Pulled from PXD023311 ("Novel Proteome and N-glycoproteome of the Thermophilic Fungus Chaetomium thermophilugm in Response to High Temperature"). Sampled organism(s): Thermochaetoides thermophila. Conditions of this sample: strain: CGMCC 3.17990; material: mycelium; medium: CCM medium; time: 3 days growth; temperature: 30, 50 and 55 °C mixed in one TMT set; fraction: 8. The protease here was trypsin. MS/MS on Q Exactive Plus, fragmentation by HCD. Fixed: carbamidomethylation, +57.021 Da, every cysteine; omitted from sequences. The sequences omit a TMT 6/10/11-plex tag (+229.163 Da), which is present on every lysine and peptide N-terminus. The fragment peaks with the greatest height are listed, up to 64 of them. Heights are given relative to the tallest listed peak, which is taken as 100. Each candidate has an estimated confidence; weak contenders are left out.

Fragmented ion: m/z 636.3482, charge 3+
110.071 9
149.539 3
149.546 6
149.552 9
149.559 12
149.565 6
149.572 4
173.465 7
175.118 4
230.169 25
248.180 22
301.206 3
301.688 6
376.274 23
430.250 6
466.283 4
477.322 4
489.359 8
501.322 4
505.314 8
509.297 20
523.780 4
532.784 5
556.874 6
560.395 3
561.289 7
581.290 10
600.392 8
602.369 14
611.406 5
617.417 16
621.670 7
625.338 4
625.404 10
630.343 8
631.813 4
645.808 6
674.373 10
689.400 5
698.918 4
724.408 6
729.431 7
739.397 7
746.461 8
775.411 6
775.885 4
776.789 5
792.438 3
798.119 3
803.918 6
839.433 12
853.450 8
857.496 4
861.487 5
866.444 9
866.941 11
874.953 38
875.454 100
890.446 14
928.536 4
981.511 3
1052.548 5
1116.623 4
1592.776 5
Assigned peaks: 230.169: cleaved tag, 301.206: b1, 376.274: y1, 430.250: b2, 489.359: y2, 509.297: y7^2+, 523.780: b7^2+, 560.395: y3, 561.289: b3, 581.290: b8^2+, 600.392: y4-NH3, 617.417: y4, 630.343: parent-H2O^3+, 645.808: b9^2+, 674.373: b4, 729.431: y5-NH3, 739.397: y11^2+, 746.461: y5, 803.918: y12^2+, 861.487: y6, 890.446: b6
ID: AEMITDRDEGALK
How sure: 99%
Modifications: only the fixed ones | Bond coverage: 11 of 12 | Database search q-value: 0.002 | Protein match: Putative nucleosome assembly protein (CTHT_0028090, G0S7G8) | Species: Chaetomium thermophilum | Stretches of unproven order: T5-D6